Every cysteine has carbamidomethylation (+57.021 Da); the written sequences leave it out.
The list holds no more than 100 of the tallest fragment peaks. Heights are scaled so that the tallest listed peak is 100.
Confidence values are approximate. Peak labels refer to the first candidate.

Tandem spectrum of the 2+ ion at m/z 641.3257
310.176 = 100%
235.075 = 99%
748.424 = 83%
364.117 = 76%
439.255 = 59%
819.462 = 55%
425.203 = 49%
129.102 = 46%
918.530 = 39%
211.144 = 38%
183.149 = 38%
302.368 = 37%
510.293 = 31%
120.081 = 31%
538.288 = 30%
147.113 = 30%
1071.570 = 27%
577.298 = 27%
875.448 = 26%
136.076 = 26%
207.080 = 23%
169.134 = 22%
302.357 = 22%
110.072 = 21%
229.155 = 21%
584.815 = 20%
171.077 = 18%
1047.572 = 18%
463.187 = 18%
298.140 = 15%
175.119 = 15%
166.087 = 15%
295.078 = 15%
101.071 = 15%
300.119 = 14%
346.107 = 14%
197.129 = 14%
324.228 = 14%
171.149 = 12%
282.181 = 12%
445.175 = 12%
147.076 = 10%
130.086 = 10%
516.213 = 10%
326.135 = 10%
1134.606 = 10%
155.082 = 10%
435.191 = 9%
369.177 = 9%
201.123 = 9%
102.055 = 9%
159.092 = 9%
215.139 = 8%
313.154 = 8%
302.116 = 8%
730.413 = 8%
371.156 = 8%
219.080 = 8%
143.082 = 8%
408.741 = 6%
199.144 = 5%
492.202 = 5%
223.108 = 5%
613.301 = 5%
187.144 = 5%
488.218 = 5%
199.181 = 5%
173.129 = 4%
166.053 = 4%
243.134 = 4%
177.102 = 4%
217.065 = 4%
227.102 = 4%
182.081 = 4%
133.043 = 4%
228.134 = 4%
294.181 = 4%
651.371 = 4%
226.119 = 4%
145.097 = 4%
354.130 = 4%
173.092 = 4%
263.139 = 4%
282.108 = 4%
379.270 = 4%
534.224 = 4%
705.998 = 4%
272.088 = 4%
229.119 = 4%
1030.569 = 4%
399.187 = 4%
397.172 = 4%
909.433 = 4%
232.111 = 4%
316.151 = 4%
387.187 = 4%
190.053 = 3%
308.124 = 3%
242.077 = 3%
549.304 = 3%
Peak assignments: 102.055 -> imm E; 129.102 -> y1-18; 130.086 -> y1-17; 136.076 -> imm Y; 147.113 -> y1; 171.077 -> b2-64; 183.149 -> internal-PI-28; 201.123 -> internal-EV-28; 207.080 -> a2; 211.144 -> internal-PI; 217.065 -> b2-18; 229.119 -> internal-EV; 235.075 -> b2; 282.181 -> internal-API; 298.140 -> internal-SEV-18; 300.119 -> b3-64; 310.176 -> y2; 316.151 -> internal-SEV; 324.228 -> internal-PII; 346.107 -> b3-18; 364.117 -> b3; 387.187 -> internal-SEVA; 399.187 -> b4-64; 425.203 -> y3; 435.191 -> a4; 439.255 -> internal-PIID; 445.175 -> b4-18; 463.187 -> b4; 516.213 -> b5-18; 534.224 -> b5; 538.288 -> y4; 651.371 -> y5; 730.413 -> y6-18; 748.424 -> y6; 819.462 -> y7; 918.530 -> y8; 1047.572 -> y9; 1134.606 -> y10
Peptide: M(ox)SEVAPIIDYK (0.99)
Calculated monoisotopic mass: 1280.6322 Da; Error: +3.6 ppm; Share of listed intensity explained: 63%; Bond coverage: 10 of 10; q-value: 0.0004; Stretches of unproven order: none

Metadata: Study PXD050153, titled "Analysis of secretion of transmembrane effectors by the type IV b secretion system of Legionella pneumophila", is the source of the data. Sample source (organism): Legionella pneumophila. Enzyme used for proteolysis: trypsin. Instrument: Q Exactive, HCD.